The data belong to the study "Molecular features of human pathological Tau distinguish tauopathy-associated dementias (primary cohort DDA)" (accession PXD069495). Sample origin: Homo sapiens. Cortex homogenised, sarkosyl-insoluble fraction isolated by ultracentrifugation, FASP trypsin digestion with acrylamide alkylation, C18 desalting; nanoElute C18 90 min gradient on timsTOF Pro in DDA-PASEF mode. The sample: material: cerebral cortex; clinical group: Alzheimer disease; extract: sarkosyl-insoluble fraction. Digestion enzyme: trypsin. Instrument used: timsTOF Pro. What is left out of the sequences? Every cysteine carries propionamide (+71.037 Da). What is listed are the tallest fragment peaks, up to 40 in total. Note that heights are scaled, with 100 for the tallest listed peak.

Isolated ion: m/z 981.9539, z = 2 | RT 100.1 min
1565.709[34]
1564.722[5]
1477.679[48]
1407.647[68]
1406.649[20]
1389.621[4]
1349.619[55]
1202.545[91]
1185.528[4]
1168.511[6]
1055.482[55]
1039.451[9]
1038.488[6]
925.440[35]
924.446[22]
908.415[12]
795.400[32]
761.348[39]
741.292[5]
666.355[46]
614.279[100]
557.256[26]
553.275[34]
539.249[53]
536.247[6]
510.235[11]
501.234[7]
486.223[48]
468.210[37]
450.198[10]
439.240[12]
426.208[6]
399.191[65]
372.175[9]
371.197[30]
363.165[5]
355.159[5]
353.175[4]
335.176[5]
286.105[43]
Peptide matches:
#1 (ac)-AGDLSAGFFMEELNTYR: 0.99
Mods: acetylation on the N-terminus
Protein match: Interferon-induced, double-stranded RNA-activated protein kinase (EIF2AK2, P19525)
Residues: 2-18
Measured neutral mass: 1961.893 Da
Ions assigned:
ion	m/z
b7	614.279
y9	1202.545
b4	399.191
y10	1349.619
y8	1055.482
b6-H2O	539.249
b5	486.223
y12	1477.679
y5	666.355
b3	286.105
b8	761.348
b5-H2O	468.210
y16^2	925.440
y4	553.275
y6	795.400
b6	557.256
y7	924.446
y11	1406.649
b9	908.415
b10	1039.451
EEL internal	372.175
b11	1168.511
y4-NH3	536.247
SAGF internal	363.165
y13	1564.722
y9-NH3	1185.528
y11-NH3	1389.621